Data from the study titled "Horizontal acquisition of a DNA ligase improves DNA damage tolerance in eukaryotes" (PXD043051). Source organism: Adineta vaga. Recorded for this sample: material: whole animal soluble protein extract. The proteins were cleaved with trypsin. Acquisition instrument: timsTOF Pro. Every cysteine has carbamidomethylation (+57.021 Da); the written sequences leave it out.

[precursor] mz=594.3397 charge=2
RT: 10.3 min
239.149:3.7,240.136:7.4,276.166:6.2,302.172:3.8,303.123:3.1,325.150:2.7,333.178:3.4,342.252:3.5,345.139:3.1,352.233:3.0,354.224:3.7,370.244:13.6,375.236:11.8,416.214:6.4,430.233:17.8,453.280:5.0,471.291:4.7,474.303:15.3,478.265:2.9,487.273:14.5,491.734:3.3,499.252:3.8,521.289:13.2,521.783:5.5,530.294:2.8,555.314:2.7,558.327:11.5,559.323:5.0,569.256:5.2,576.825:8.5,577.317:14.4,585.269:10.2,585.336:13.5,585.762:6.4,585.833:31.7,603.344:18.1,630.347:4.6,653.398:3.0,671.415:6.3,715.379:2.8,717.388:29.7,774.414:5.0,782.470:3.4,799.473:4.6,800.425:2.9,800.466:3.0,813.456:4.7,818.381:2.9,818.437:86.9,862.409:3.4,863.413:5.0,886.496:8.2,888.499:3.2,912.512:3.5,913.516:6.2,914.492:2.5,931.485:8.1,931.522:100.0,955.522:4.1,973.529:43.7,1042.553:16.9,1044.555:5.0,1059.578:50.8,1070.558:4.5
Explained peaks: 276.17 = y2; 375.24 = y3; 474.30 = y4; 603.34 = y5; 302.17 = y5²⁺; 717.39 = y6; 818.44 = y7; 931.52 = y8; 1059.58 = y9; 530.29 = y9²⁺; 370.24 = b3; 471.29 = b4; 585.34 = b5; 813.46 = b7; 912.51 = b8; 800.43 = y7-H2O; 913.52 = y8-H2O; 914.49 = y8-NH3; 1042.55 = y9-NH3; 521.29 = y9-H2O²⁺; 521.78 = y9-NH3²⁺; 239.15 = b2-H2O; 240.14 = b2-NH3; 352.23 = b3-H2O; 453.28 = b4-H2O; 342.25 = a3; 585.83 = p-NH3²⁺; 345.14 = int TNE
ID: KQITNEVVTR
Conf.: 99%
Chemical formula: C50H90N16O17
Calculated monoisotopic mass: 1186.6670 Da
Bond coverage: 8 of 9
Observed mass: 1186.665 Da